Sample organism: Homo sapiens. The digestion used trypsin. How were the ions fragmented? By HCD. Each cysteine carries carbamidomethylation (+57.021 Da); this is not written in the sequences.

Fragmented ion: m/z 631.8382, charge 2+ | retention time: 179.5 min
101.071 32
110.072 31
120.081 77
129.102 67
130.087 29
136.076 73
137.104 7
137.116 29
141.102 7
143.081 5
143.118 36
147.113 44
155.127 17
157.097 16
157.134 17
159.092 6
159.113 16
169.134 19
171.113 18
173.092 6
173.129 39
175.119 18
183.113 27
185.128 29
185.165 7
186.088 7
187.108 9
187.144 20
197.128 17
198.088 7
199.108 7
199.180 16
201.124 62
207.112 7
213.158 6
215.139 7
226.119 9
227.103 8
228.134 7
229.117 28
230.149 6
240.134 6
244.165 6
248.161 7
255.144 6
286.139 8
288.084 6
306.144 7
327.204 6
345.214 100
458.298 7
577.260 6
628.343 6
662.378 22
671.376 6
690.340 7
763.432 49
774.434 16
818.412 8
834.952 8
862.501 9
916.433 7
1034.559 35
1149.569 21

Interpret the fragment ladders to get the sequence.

The neutral mass of the precursor (m/z 631.8382, 2+) is 1261.662 Da.

With water plus a proton (19.018) as the starting point, the y ladder from the C-terminus reads:
y1 147.113: +128.095 = K
y2 248.161: +101.048 = T
y3 345.214: +97.053 = P
y4 458.298: +113.084 = L/I
y6 662.378: +204.080 = a gap consistent with F + G
y7 763.432: +101.054 = T
y8 862.501: +99.069 = V
y10 1034.559: +172.058 = a gap consistent with D + G
y11 1149.569: +115.010 = D
From the last y ion to the whole peptide (MH+): 113.10 = L/I

Reading, N- to C-terminus: LD{172.058}VT{204.080}LPTK (unresolved stretches are given as masses). Leu and Ile weigh the same, so both are written L.

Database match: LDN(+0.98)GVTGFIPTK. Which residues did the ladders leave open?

N(+0.98)G accounts for the 172.058 gap (calc. 172.048).
GF accounts for the 204.080 gap (calc. 204.090).
Total: 1261.655 Da calculated, 1261.662 Da from the precursor.

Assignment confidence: confident, 99%
Fragment annotation: 120.081 (imm(F)); 129.102 (y1-H2O); 130.087 (y1-NH3); 147.113 (y1); 157.097 (GV internal); 171.113 (PT-CO internal); 199.108 (PT internal); 201.124 (a2); 229.117 (b2); 230.149 (y2-H2O); 248.161 (y2); 288.084 (DN(+0.98)G internal); 306.144 (TGF internal); 327.204 (y3-H2O); 345.214 (y3); 458.298 (y4); 662.378 (y6); 763.432 (y7); 862.501 (y8); 1034.559 (y10); 1149.569 (y11)